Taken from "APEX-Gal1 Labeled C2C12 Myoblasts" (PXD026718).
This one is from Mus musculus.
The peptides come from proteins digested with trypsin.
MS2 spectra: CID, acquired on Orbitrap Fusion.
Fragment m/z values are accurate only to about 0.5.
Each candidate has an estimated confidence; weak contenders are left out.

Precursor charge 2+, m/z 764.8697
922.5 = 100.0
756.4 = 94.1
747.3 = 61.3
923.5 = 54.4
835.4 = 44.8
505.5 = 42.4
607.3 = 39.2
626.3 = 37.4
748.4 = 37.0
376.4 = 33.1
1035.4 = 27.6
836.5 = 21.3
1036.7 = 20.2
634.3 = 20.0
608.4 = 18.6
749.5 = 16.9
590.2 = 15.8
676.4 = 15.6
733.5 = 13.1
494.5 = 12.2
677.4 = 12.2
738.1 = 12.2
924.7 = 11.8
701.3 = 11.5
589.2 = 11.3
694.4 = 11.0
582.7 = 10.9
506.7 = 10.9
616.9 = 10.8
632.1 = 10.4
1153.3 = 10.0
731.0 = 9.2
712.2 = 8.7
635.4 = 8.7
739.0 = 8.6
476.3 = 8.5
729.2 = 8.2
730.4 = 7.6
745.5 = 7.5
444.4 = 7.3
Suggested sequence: YDSQLSSNEEK(tmt)
Match confidence: 0.99
Other candidates: nothing close
Modified residues: a TMT 6/10/11-plex tag on K11
Monoisotopic mass: 1527.7256 Da
Mass error: -0.5 ppm
Share of listed intensity explained: 56%
Bonds covered: 7 of 10
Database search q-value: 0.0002
Protein: Zinc transporter ZIP6 (Slc39a6, Q8C145)
Location: 483-493
Protein's organism: Mus musculus
Order taken from the database: Y1-D2, S3-Q4, S7-N8
Fragment matches: y1 = 376.4 | y2 = 505.5 | y3 = 634.3 | y5 = 835.4 | y6 = 922.5 | y7 = 1035.4 | y9^2 = 626.3 | b5 = 607.3 | b6 = 694.4 | b10 = 1153.3 | b4-H2O = 476.3 | b5-H2O = 589.2 | b5-NH3 = 590.2 | b6-H2O = 676.4 | b5 13C = 608.4 | y3 13C = 635.4 | y5 13C = 836.5 | y6 13C = 923.5